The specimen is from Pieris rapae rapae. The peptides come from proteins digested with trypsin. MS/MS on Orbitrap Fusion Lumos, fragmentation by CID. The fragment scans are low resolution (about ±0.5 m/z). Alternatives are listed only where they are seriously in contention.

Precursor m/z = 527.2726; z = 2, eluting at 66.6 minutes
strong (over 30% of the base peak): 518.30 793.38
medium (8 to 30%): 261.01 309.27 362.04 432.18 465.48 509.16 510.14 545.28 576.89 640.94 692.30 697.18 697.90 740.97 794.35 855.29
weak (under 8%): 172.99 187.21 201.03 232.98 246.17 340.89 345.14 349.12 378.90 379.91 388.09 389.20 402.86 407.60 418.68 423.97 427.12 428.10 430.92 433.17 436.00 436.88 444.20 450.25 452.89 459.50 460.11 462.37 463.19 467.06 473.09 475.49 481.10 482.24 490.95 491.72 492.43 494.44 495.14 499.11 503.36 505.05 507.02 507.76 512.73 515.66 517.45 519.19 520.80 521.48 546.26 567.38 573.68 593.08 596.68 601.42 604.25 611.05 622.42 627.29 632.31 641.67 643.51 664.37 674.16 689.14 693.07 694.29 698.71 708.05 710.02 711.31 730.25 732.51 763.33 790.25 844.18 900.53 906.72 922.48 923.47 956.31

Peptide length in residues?
The peptide has 9 residues.

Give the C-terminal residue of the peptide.
That is arginine (R).

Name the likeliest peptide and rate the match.
METFLSVAR - 99%

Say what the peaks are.
232.98 a2 | 246.17 y2 | 261.01 b2 | 345.14 y3 | 362.04 b3 | 432.18 y4 | 433.17 y4+i | 481.10 a4 | 509.16 b4 | 518.30 parent-H2O^2 | 545.28 y5 | 546.26 y5+i | 604.25 b5-H2O | 692.30 y6 | 790.25 b7-H2O | 793.38 y7 | 794.35 y7+i | 922.48 y8 | 923.47 y8+i

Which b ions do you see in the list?
b2, b3 and b4.

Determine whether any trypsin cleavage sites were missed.
None.

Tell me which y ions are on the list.
y2, y3, y4, y5, y6, y7 and y8.

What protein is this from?
Cytosol aminopeptidase domain-containing protein (PIBRA_LOCUS12479, A0A9P0TQM4, Pieris brassicae), residues 178 to 186 (shared; other genes: 2).